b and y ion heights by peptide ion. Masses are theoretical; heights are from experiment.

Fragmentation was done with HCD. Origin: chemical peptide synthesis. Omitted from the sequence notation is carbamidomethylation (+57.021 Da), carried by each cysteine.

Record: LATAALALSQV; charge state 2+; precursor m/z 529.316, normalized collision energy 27
118.086	100	y1
185.128	100	b2
246.145	44	y2
333.177	67	y3
428.250	49	b5
446.261	33	y4
541.334	40	b6
612.372	85	b7

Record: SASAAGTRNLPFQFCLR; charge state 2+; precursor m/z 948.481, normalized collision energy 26
175.119	80	y1
288.203	19	y2
317.146	16	b4
595.302	20	y4
702.353	20	b8
754.893	21	y12++
790.412	16	y13++
816.396	25	b9
870.429	16	y6
929.480	79	b10
967.482	100	y7
1080.566	31	y8
1194.609	47	y9
1301.660	25	b13
1448.728	16	b14
1721.843	33	b16

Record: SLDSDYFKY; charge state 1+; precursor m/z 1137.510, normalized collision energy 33
182.081	2	y1
201.123	71	b2
310.176	100	y2
316.150	77	b3
403.182	19	b4
457.245	38	y3
518.209	95	b5
681.273	29	b6
735.335	7	y5
822.367	10	y6
828.341	7	b7
937.394	7	y7

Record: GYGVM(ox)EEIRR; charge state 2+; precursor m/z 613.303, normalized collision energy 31
175.119	100	y1
221.092	30	b2
278.114	84	b3
331.220	4	y2
351.698	9	y5++
377.182	18	b4
425.216	13	y6++
444.304	37	y3
474.750	10	y7++
503.261	30	y8++
573.347	19	y4
584.793	8	y9++
702.389	13	y5
849.425	15	y6
1005.515	31	y8
1051.488	20	b9

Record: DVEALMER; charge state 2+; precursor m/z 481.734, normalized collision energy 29
175.119	8	y1
215.103	35	b2
274.647	3	y4++
304.162	11	y2
344.145	12	b3
374.687	1	y6++
415.182	7	b4
435.202	26	y3
528.266	1	b5
548.286	28	y4
619.323	51	y5
748.366	100	y6

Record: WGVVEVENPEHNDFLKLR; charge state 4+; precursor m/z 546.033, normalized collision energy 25
175.119	3	y1
208.653	1	y3++
244.108	49	b2
265.195	2	y4++
288.203	4	y2
338.729	17	y5++
343.176	29	b3
348.198	3	y8+++
416.298	6	y3
423.563	42	y10+++
442.245	6	b4
453.264	3	y7++
461.577	29	y11+++
504.592	13	y12+++
521.793	23	y8++
529.382	3	y4
537.614	37	y13+++
571.287	14	b5
580.629	36	y14+++
586.315	9	y9++
613.651	92	y15+++
634.841	100	y10++
646.674	24	y16+++
665.681	47	y17+++
670.356	9	b6
691.862	50	y11++
756.384	39	y12++
799.398	6	b7
805.918	48	y13++
870.439	42	y14++
919.973	18	y15++

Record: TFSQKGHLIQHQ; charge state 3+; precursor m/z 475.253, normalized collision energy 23
147.076	13	y1
249.123	16	b2
284.135	6	y2
319.685	2	y5++
336.155	2	b3
388.214	1	y6++
393.698	7	b7++
412.194	3	y3
416.725	2	y7++
450.240	5	b8++
464.214	1	b4
480.772	7	y8++
506.782	1	b9++
525.278	7	y4
544.802	3	y9++
570.812	3	b10++
588.318	100	y10++
638.362	6	y5
639.341	15	b11++
661.852	12	y11++
775.421	1	y6
786.389	3	b7
832.442	3	y7
899.473	1	b8
960.537	1	y8
1012.557	1	b9
1140.616	2	b10

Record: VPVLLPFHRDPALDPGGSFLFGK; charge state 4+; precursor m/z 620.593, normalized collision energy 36
147.113	39	y1
197.128	100	b2
204.134	34	y2
296.197	29	b3
351.203	50	y3
409.281	23	b4
455.245	87	y9++
464.287	15	y4
611.355	22	y5
698.387	15	y6
755.409	36	y7
785.941	13	b14++
812.430	82	y8
891.489	13	b17++
909.483	59	y9

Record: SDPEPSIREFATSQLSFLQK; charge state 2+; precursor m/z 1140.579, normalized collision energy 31
147.113	7	y1
275.171	17	y2
388.255	17	y3
429.162	3	b4
535.324	11	y4
622.356	17	y5
735.440	3	y6
773.363	3	b14++
863.499	2	y7
926.502	32	y16++
950.531	4	y8
1039.549	100	y18++
1051.578	3	y9
1330.627	3	b12
1545.718	4	b14

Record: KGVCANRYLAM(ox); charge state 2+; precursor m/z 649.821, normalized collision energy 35
166.053	100	y1
186.124	22	b2
237.090	42	y2
285.192	32	b3
350.174	4	y3
393.706	15	b7++
475.237	23	b8++
513.238	2	y4
516.260	6	b5
531.779	50	b9++
567.298	49	b10++
630.303	4	b6
669.339	4	y5
783.382	12	y6
786.404	6	b7
854.419	19	y7
949.467	7	b8
1014.450	29	y8
1062.551	12	b9
1113.518	7	y9
1133.588	10	b10
1170.539	27	y10

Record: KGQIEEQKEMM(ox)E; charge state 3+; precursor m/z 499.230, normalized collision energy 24
148.060	63	y1
186.124	1	b2
278.658	8	b5++
295.096	21	y2
314.182	6	b3
343.179	5	b6++
406.170	5	y6++
407.209	2	b7++
426.136	3	y3
427.266	33	b4
470.691	3	y7++
471.256	3	b8++
535.777	50	b9++
555.179	3	y4
556.309	27	b5
601.298	100	b10++
674.815	67	b11++
683.274	18	y5
684.294	5	y11++
685.352	13	b6
811.332	10	y6
813.410	10	b7
940.375	8	y7

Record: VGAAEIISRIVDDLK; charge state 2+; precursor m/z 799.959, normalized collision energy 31
147.113	40	y1
157.097	10	b2
228.134	18	b3
260.197	100	y2
299.171	10	b4
375.224	51	y3
428.214	14	b5
449.261	6	b9++
490.251	19	y4
505.803	4	b10++
541.298	13	b6
586.356	5	y10++
589.319	10	y5
650.877	4	y11++
654.382	4	b7
670.364	15	b13++
686.396	12	y12++
702.403	4	y6
721.914	14	y13++
741.414	1	b8
750.425	19	y14++
858.504	5	y7
897.515	11	b9
945.536	23	y8
1010.599	12	b10
1058.620	31	y9
1109.668	20	b11
1171.704	20	y10
1224.695	52	b12
1300.747	14	y11
1339.722	93	b13
1371.784	5	y12
1452.806	22	b14